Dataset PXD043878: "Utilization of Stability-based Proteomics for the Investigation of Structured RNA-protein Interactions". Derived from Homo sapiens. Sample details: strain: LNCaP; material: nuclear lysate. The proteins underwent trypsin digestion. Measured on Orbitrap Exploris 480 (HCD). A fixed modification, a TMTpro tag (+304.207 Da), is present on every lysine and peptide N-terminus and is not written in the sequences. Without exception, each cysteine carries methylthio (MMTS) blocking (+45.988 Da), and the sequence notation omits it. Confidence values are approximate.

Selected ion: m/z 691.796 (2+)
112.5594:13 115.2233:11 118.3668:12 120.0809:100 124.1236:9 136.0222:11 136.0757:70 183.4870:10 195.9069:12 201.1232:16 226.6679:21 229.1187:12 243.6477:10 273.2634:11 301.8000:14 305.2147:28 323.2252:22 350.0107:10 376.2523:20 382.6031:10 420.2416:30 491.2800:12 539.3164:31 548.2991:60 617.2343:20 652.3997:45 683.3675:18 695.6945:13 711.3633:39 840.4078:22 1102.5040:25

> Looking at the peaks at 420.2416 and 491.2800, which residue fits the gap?
The gap comes to 71.0384. The residue that fits is alanine (A), residue mass 71.0371.

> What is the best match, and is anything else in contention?
DAGYEFDIC, probability 0.98

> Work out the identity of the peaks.
120.0809 (Imm-F), 136.0757 (Imm-Y), 201.1232 (int DI-28), 229.1187 (int DI), 305.2147 (cleaved tag), 420.2416 (b1), 491.2800 (b2), 548.2991 (b3), 683.3675 (a4), 711.3633 (b4), 840.4078 (b5), 1102.5040 (b7)

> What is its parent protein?
Probable phosphoglycerate mutase 4 (PGAM4, Q8N0Y7), residues 47 to 55; number of other genes with the same peptide: 1.

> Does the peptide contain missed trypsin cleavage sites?
There are none.